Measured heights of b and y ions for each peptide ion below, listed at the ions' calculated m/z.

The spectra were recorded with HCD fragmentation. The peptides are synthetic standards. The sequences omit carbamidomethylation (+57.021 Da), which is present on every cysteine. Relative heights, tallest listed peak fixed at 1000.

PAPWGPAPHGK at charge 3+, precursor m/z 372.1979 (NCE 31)
147.113 ... 106 y1
169.097 ... 570 b2
204.134 ... 280 y2
219.627 ... 128 y4++
255.145 ... 20 y5++
303.672 ... 244 y6++
332.182 ... 128 y7++
341.193 ... 448 y3
425.222 ... 31 y8++
438.246 ... 1000 y4
452.229 ... 20 b4
473.748 ... 104 y9++
509.251 ... 952 b5
606.336 ... 305 y6
663.357 ... 754 y7
849.437 ... 319 y8

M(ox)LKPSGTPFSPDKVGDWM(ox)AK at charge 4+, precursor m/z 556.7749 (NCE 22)
147.113 ... 5 y1
261.127 ... 19 b2
315.668 ... 3 b6++
365.185 ... 3 y3
366.191 ... 129 b7++
388.190 ... 19 y10+++
389.222 ... 10 b3
411.694 ... 11 y7++
414.718 ... 50 b8++
417.201 ... 27 y11+++
475.742 ... 11 y8++
486.274 ... 8 b4
488.252 ... 24 b9++
498.575 ... 1000 y13+++
501.262 ... 3 b14+++
531.768 ... 32 b10++
532.257 ... 33 y14+++
533.255 ... 15 y9++
551.264 ... 32 y15+++
551.265 ... 32 y4
573.307 ... 9 b5
581.782 ... 196 y10++
612.626 ... 3 y17+++
625.298 ... 271 y11++
630.328 ... 63 b6
655.324 ... 9 y18+++
666.292 ... 7 y5
698.832 ... 161 y12++
701.855 ... 4 b13++
723.313 ... 37 y6
731.376 ... 315 b7
747.358 ... 410 y13++
751.390 ... 4 b14++
822.381 ... 11 y7
975.497 ... 8 b9
1062.529 ... 3 b10

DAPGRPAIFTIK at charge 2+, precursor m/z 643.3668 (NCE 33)
147.113 ... 1000 y1
187.071 ... 130 b2
260.197 ... 432 y2
361.245 ... 177 y3
389.714 ... 31 b8++
463.248 ... 63 b9++
497.247 ... 90 b5
508.313 ... 163 y4
513.772 ... 74 b10++
550.335 ... 368 y10++
585.853 ... 593 y11++
665.337 ... 50 b7
778.421 ... 189 b8
789.487 ... 75 y7
925.489 ... 160 b9
1026.537 ... 263 b10
1099.662 ... 55 y10
1139.621 ... 104 b11

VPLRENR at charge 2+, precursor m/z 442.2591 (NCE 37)
175.119 ... 804 y1
197.128 ... 115 b2
287.656 ... 48 y4++
289.162 ... 655 y2
392.725 ... 1000 y6++
418.204 ... 201 y3
466.314 ... 130 b4
595.356 ... 169 b5
709.399 ... 118 b6
784.442 ... 66 y6

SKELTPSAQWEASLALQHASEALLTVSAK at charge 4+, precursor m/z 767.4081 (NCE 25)
147.113 ... 124 y1
216.134 ... 97 b2
218.150 ... 37 y2
305.182 ... 100 y3
345.177 ... 56 b3
404.250 ... 75 y4
458.261 ... 223 b4
471.748 ... 71 b9++
505.298 ... 172 y5
559.309 ... 478 b5
564.788 ... 117 b10++
613.841 ... 114 y12++
618.382 ... 147 y6
629.309 ... 197 b11++
664.828 ... 180 b12++
677.870 ... 50 y13++
708.344 ... 76 b13++
709.048 ... 53 y20+++
731.466 ... 51 y7
734.412 ... 223 y14++
743.393 ... 124 b7
755.710 ... 52 b21+++
764.886 ... 39 b14++
769.930 ... 511 y15++
800.404 ... 40 b15++
802.503 ... 99 y8
814.430 ... 153 b8
826.473 ... 259 y16++
836.775 ... 365 y24+++
869.989 ... 686 y17++
888.461 ... 44 b25+++
905.507 ... 1000 y18++
908.152 ... 39 y26+++
921.484 ... 87 b26+++
942.489 ... 417 b9
950.494 ... 37 b27+++
970.028 ... 573 y19++
1018.578 ... 137 y10
1063.068 ... 338 y20++
1089.615 ... 88 y11
1128.568 ... 133 b10
1168.579 ... 82 b22++
1225.122 ... 47 b23++
1226.674 ... 124 y12